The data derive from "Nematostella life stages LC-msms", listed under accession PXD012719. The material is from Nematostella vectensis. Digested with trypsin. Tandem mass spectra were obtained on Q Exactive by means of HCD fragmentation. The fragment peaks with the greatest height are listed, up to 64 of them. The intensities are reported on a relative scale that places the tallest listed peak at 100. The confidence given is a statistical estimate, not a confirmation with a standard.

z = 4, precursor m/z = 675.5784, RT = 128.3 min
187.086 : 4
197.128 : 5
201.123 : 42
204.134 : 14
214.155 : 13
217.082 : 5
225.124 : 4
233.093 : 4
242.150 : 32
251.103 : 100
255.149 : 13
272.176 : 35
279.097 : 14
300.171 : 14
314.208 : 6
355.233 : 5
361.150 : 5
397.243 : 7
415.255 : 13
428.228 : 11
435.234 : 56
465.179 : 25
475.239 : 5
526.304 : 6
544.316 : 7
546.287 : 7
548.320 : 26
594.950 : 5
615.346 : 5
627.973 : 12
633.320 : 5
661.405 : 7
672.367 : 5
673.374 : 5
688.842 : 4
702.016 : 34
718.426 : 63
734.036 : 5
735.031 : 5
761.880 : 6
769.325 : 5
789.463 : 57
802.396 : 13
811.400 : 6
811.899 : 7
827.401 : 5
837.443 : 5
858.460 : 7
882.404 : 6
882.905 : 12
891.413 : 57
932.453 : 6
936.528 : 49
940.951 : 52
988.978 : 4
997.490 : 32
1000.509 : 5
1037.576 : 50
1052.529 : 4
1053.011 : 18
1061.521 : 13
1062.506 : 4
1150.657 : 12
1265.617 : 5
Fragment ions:
- y_2 +GK, 204.134
- y_5 +DQV, 546.287
- y_7 +YK, 837.443
- y_8 +Y, 1000.509
- y_10 +HQ, 1265.617
- y_10^2, 633.320
- y_13^2 +ENL, 811.400
- y_14^2 +C[+57.0215], 891.413
- y_15^2 +V, 940.951
- y_16^2 +I, 997.490
- y_17^2 +Q, 1061.521
- b_2 +DY, 279.097
- b_3 +W, 465.179
- y_13-18^2, 802.396
- y_14-18^2, 882.404
- y_14-17^2, 882.905
- y_16-17^2, 988.978
- y_17-17^2, 1053.011
- a_2, 251.103
- LQI internal, 355.233
- WLQ internal, 428.228
- y_13^2+i, 811.899
Matches:
#1 DYWLQIVC[+57.0215]ENLHQYYKDQVGK, firm
Modifications: carbamidomethylation on C8 | Elemental formula: C123H179N31O36S | Mass error: -0.2 ppm | Matched intensity: 39% | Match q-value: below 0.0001 | Taxon: Nematostella vectensis | Order taken from the database: D1-Y2, E9-L11, H12-Q13, Y15-K16, D17-V19, G20-K21
Probable co-eluting peptide: SLLTFAGLIPYR (2+, m/z 675.89): b_2 201.123, b_3 314.208, b_4 415.255, y_3 435.234, y_4 548.320, y_5 661.405, y_6 718.426, y_7 789.463, y_8 936.528, y_9 1037.576, y_10 1150.657